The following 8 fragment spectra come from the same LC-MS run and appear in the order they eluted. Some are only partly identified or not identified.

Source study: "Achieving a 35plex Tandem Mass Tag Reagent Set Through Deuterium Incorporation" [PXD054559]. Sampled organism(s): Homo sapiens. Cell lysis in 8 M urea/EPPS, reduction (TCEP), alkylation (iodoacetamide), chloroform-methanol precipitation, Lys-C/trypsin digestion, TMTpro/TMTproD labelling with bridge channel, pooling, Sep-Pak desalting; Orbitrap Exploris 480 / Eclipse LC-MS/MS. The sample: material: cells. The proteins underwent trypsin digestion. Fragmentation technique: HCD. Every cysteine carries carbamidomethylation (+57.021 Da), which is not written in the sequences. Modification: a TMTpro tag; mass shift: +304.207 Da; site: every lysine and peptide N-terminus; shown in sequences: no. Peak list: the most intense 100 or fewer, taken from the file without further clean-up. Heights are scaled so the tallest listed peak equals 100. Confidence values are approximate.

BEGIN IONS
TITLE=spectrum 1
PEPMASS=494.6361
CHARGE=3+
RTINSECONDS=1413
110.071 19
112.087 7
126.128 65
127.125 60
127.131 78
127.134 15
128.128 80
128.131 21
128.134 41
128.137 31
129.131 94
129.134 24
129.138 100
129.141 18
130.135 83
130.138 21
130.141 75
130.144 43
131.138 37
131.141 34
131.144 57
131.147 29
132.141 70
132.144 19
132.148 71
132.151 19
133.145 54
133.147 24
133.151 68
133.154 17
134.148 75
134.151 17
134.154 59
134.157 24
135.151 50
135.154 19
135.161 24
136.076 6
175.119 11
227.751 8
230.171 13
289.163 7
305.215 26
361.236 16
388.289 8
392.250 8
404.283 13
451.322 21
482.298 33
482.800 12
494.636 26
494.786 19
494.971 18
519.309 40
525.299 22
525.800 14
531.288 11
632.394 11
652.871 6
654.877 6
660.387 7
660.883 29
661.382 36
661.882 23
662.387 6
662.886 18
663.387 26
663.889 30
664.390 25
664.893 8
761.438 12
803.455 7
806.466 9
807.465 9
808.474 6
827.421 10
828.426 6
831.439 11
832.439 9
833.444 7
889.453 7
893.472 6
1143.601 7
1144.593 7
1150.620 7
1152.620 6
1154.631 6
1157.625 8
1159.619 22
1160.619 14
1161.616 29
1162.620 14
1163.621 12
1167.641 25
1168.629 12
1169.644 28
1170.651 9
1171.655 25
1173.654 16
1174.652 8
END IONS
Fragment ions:
- 451.322: y1 +K
- 361.236: y3++ +RN
- 482.298: y5++ +LE
- 404.283: b1 +V
- 519.309: b2 +D
- 632.394: b3 +L
- 761.438: b4 +E
- 494.636: p+++
- 112.087: imm(R-NH3)
- 305.215: tag ion
- 126.128: reporter
- 127.125: reporter
- 127.131: reporter
- 127.134: reporter
- 128.128: reporter
- 128.131: reporter
- 128.134: reporter
- 128.137: reporter
- 129.131: reporter
- 129.134: reporter
- 129.138: reporter
- 129.141: reporter
- 130.135: reporter
- 130.138: reporter
- 130.141: reporter
- 130.144: reporter
- 131.138: reporter
- 131.141: reporter
- 131.144: reporter
- 131.147: reporter
- 132.141: reporter
- 132.144: reporter
- 132.148: reporter
- 132.151: reporter
- 133.145: reporter
- 133.147: reporter
- 133.151: reporter
- 133.154: reporter
- 134.148: reporter
- 134.151: reporter
- 134.154: reporter
- 134.157: reporter
- 135.151: reporter
- 135.154: reporter
- 135.161: reporter
- 482.800: y5++ iso1
- 494.971: p+++ iso1
Suggested sequence: VDLERNK
Confidence in the match: 45%
Measured neutral mass: 1480.886 Da

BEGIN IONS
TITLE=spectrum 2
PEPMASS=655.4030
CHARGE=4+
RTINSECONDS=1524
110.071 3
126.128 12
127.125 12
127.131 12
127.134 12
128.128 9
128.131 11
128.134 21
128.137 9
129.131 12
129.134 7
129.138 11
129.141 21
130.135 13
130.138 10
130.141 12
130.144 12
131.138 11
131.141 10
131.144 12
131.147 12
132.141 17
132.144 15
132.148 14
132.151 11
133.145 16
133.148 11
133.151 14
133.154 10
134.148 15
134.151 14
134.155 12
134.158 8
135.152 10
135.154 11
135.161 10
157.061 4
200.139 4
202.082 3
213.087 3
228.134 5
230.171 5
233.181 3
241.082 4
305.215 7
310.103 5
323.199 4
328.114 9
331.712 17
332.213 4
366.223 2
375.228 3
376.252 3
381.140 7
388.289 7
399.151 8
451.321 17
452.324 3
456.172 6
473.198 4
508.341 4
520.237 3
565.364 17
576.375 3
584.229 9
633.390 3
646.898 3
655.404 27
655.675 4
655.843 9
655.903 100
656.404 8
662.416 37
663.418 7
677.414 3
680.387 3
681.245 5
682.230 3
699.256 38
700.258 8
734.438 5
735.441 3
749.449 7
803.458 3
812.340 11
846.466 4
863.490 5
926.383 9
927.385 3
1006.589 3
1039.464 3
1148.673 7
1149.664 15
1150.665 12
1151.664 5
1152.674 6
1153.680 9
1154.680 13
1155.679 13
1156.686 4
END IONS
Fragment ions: none made
Suggested sequence: not identified
Measured neutral mass: 2617.583 Da

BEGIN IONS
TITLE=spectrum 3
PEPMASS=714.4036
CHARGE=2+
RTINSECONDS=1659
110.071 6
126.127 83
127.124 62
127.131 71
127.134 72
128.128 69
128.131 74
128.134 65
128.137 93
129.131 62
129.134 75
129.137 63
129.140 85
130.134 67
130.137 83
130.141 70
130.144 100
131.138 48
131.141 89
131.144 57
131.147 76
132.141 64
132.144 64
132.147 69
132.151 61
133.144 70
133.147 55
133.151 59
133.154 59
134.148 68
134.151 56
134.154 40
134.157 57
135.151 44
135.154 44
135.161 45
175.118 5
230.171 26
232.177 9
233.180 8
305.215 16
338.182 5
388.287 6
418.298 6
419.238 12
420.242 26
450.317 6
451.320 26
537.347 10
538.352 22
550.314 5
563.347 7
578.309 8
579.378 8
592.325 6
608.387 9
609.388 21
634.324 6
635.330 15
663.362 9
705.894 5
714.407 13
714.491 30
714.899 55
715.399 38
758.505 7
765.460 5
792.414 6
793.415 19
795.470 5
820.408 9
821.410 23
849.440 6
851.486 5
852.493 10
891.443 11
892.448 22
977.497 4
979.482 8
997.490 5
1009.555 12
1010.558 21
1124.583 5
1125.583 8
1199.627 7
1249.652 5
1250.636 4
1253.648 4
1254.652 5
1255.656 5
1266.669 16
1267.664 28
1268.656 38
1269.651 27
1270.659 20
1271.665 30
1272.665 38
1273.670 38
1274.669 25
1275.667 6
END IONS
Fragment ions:
- 451.320: y1 +K
- 579.378: y2 +Q
- 765.460: y3 +W
- 592.325: b3 +GET
- 663.362: b4 +A
- 849.440: b5 +W
- 977.497: b6 +Q
- 705.894: p-NH3++
- 714.407: p++
- 305.215: tag ion
- 126.127: reporter
- 127.124: reporter
- 127.131: reporter
- 127.134: reporter
- 128.128: reporter
- 128.131: reporter
- 128.134: reporter
- 128.137: reporter
- 129.131: reporter
- 129.134: reporter
- 129.137: reporter
- 129.140: reporter
- 130.134: reporter
- 130.137: reporter
- 130.141: reporter
- 130.144: reporter
- 131.138: reporter
- 131.141: reporter
- 131.144: reporter
- 131.147: reporter
- 132.141: reporter
- 132.144: reporter
- 132.147: reporter
- 132.151: reporter
- 133.144: reporter
- 133.147: reporter
- 133.151: reporter
- 133.154: reporter
- 134.148: reporter
- 134.151: reporter
- 134.154: reporter
- 134.157: reporter
- 135.151: reporter
- 135.154: reporter
- 135.161: reporter
Suggested sequence: GETAWQK
Confidence in the match: 65%
Measured neutral mass: 1426.793 Da
Probable co-eluting peptide: DGTGWASK, charge 2, m/z 715.40; its peaks: y2 538.352, b3 578.309, y3 609.388, b4 635.330, y4 795.470, b5 821.410, y5 852.493, b6 892.448, b7 979.482, y7 1010.558

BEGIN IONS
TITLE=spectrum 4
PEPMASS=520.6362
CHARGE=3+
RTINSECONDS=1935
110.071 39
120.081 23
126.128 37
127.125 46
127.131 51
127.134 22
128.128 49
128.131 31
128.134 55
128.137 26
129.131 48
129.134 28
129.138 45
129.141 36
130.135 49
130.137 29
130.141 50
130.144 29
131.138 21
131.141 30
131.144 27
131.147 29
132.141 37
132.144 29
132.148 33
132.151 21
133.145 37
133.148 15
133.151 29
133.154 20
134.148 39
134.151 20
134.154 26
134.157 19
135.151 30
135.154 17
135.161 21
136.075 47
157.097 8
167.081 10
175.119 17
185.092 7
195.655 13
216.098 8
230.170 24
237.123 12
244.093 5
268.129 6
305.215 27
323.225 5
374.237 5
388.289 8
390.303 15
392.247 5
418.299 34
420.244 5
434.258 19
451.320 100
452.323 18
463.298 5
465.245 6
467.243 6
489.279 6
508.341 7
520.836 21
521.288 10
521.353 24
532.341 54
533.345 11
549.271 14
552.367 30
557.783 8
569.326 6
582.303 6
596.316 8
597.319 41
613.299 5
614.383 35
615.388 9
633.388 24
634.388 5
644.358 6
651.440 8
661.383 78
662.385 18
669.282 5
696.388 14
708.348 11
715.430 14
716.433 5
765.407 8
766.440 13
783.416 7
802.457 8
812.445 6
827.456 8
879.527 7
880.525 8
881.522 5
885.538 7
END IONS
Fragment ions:
- 451.320: y1 +K
- 614.383: y2 +Y
- 715.430: y3 +T
- 802.457: y4 +S
- 418.299: b1 +I
- 532.341: b2 +N
- 661.383: b3 +E
- 644.358: b3-NH3
- 827.456: b5-H2O
- 390.303: a1
- 633.388: a3
- 157.097: int(PS-CO)
- 167.081: int(PS-H2O)
- 185.092: int(PS)
- 216.098: int(NE-CO)
- 244.093: int(NE)
- 136.075: imm(Y)
- 305.215: tag ion
- 126.128: reporter
- 127.125: reporter
- 127.131: reporter
- 127.134: reporter
- 128.128: reporter
- 128.131: reporter
- 128.134: reporter
- 128.137: reporter
- 129.131: reporter
- 129.134: reporter
- 129.138: reporter
- 129.141: reporter
- 130.135: reporter
- 130.137: reporter
- 130.141: reporter
- 130.144: reporter
- 131.138: reporter
- 131.141: reporter
- 131.144: reporter
- 131.147: reporter
- 132.141: reporter
- 132.144: reporter
- 132.148: reporter
- 132.151: reporter
- 133.145: reporter
- 133.148: reporter
- 133.151: reporter
- 133.154: reporter
- 134.148: reporter
- 134.151: reporter
- 134.154: reporter
- 134.157: reporter
- 135.151: reporter
- 135.154: reporter
- 135.161: reporter
- 452.323: y1 iso1
- 533.345: b2 iso1
- 615.388: y2 iso1
- 634.388: a3 iso1
- 662.385: b3 iso1
- 716.433: y3 iso1
Suggested sequence: INEPSTYK
Confidence in the match: 95%
Explained intensity: 78% | Cleavages seen: 7 of 7 | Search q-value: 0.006 | Measured neutral mass: 1558.887 Da

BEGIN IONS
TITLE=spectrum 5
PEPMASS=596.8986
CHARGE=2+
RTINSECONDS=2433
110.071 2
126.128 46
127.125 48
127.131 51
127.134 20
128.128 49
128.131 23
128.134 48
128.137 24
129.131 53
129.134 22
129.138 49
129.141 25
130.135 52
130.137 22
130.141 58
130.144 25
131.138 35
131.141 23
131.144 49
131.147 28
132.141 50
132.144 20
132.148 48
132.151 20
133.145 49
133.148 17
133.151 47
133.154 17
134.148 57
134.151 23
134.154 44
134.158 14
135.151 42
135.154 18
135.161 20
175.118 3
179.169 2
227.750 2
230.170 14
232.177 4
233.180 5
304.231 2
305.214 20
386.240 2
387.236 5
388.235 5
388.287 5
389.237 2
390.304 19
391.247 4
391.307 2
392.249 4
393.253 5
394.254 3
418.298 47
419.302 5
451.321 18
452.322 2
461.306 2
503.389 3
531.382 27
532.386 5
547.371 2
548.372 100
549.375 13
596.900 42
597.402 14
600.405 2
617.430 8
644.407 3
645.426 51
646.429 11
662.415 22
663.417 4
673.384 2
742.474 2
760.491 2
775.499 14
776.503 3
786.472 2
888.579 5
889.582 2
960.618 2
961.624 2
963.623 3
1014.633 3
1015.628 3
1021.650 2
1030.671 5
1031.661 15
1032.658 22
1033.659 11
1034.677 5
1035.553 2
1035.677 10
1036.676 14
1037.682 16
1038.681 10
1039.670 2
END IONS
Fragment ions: none made
Suggested sequence: no peptide assigned
Measured neutral mass: 1191.783 Da

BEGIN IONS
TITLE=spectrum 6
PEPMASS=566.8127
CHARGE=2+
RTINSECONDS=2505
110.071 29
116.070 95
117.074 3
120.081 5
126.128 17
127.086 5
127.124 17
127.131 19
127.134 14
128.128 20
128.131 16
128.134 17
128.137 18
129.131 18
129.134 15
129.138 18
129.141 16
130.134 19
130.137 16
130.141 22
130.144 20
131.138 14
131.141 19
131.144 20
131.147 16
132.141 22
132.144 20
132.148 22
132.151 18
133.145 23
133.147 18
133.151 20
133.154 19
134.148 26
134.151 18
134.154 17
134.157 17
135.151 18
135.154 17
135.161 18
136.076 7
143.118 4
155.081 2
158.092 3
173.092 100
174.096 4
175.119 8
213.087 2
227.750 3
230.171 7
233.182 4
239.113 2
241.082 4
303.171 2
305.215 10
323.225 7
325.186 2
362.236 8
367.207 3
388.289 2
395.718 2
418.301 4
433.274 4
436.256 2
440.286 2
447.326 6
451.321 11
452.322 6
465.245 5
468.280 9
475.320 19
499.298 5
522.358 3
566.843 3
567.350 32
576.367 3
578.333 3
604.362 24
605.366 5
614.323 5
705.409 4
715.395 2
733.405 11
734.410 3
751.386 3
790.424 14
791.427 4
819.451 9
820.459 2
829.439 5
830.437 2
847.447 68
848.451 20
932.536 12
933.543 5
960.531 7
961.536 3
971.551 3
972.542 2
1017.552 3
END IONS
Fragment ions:
- 116.070: y1 +P
- 173.092: y2 +G
- 362.236: b1 +G
- 475.320: b2 +L
- 604.362: b3 +E
- 733.405: b4 +E
- 790.424: b5 +G
- 847.447: b6 +G
- 960.531: b7 +L
- 1017.552: b8 +G
- 155.081: y2-H2O
- 325.186: y4-H2O
- 715.395: b4-H2O
- 829.439: b6-H2O
- 447.326: a2
- 576.367: a3
- 705.409: a4
- 819.451: a6
- 932.536: a7
- 305.215: tag ion
- 126.128: reporter
- 127.124: reporter
- 127.131: reporter
- 127.134: reporter
- 128.128: reporter
- 128.131: reporter
- 128.134: reporter
- 128.137: reporter
- 129.131: reporter
- 129.134: reporter
- 129.138: reporter
- 129.141: reporter
- 130.134: reporter
- 130.137: reporter
- 130.141: reporter
- 130.144: reporter
- 131.138: reporter
- 131.141: reporter
- 131.144: reporter
- 131.147: reporter
- 132.141: reporter
- 132.144: reporter
- 132.148: reporter
- 132.151: reporter
- 133.145: reporter
- 133.147: reporter
- 133.151: reporter
- 133.154: reporter
- 134.148: reporter
- 134.151: reporter
- 134.154: reporter
- 134.157: reporter
- 135.151: reporter
- 135.154: reporter
- 135.161: reporter
- 117.074: y1 iso1
- 174.096: y2 iso1
- 605.366: b3 iso1
- 734.410: b4 iso1
- 791.427: b5 iso1
- 820.459: a6 iso1
- 830.437: b6-H2O iso1
- 848.451: b6 iso1
- 933.543: a7 iso1
- 961.536: b7 iso1
Suggested sequence: GLEEGGLGP
Confidence in the match: 95%
Explained intensity: 85% | Cleavages seen: 8 of 8 | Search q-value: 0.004 | Measured neutral mass: 1131.611 Da

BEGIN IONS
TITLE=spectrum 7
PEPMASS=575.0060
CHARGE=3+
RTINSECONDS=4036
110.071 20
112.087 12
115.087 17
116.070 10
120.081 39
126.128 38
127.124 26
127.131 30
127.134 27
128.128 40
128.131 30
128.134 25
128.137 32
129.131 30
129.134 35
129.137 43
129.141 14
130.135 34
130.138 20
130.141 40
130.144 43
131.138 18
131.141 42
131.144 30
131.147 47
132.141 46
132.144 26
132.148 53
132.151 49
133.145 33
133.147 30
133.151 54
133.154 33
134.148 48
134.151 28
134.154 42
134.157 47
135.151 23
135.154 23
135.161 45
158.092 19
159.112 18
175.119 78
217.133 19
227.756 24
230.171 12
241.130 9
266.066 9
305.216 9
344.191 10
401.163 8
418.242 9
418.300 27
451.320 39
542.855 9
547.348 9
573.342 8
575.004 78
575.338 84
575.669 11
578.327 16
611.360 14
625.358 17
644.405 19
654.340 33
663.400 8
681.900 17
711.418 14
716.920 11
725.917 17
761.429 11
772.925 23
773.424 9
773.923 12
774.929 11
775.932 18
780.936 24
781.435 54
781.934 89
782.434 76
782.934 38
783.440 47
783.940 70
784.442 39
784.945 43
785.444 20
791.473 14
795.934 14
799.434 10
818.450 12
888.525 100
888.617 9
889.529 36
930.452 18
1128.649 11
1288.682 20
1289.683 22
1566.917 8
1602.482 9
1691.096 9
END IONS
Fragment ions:
- 175.119: y1 +R
- 644.405: y6
- 791.473: y7 +F
- 888.525: y8 +P
- 573.342: y10++ +TR
- 418.300: b1 +L
- 578.327: b2 +C
- 418.242: b4++ +TR
- 625.358: b8++
- 681.900: b9++ +L
- 158.092: y1-NH3
- 344.191: y3-NH3
- 1128.649: y10-NH3
- 1288.682: y11-NH3
- 818.450: b4-NH3
- 575.004: p+++
- 112.087: imm(R-NH3)
- 120.081: imm(F)
- 305.216: tag ion
- 126.128: reporter
- 127.124: reporter
- 127.131: reporter
- 127.134: reporter
- 128.128: reporter
- 128.131: reporter
- 128.134: reporter
- 128.137: reporter
- 129.131: reporter
- 129.134: reporter
- 129.137: reporter
- 129.141: reporter
- 130.135: reporter
- 130.138: reporter
- 130.141: reporter
- 130.144: reporter
- 131.138: reporter
- 131.141: reporter
- 131.144: reporter
- 131.147: reporter
- 132.141: reporter
- 132.144: reporter
- 132.148: reporter
- 132.151: reporter
- 133.145: reporter
- 133.147: reporter
- 133.151: reporter
- 133.154: reporter
- 134.148: reporter
- 134.151: reporter
- 134.154: reporter
- 134.157: reporter
- 135.151: reporter
- 135.154: reporter
- 135.161: reporter
- 575.338: p+++ iso1
- 575.669: p+++ iso2
- 889.529: y8 iso1
- 1289.683: y11-NH3 iso1
Suggested sequence: LCTRPFGLLSVR
Confidence in the match: 98%
Explained intensity: 66% | Cleavages seen: 8 of 11 | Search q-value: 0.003 | Measured neutral mass: 1721.996 Da

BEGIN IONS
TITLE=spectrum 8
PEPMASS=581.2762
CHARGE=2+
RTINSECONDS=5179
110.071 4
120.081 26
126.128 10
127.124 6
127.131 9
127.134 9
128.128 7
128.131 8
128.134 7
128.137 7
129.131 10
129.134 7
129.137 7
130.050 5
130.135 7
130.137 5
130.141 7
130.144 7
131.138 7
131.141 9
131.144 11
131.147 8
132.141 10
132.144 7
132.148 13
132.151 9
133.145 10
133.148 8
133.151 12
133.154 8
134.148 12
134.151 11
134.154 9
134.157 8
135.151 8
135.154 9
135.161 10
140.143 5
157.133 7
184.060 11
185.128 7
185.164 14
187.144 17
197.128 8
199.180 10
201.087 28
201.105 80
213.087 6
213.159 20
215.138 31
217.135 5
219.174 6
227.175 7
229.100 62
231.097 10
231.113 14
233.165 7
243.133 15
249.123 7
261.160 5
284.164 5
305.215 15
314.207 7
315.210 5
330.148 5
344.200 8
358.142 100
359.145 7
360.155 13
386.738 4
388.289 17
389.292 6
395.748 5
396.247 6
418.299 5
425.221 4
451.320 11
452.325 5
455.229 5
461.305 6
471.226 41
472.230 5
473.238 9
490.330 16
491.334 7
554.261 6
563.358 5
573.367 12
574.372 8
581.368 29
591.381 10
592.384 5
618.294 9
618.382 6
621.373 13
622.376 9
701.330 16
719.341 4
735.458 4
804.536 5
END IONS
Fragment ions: none made
Suggested sequence: unknown
Measured neutral mass: 1160.538 Da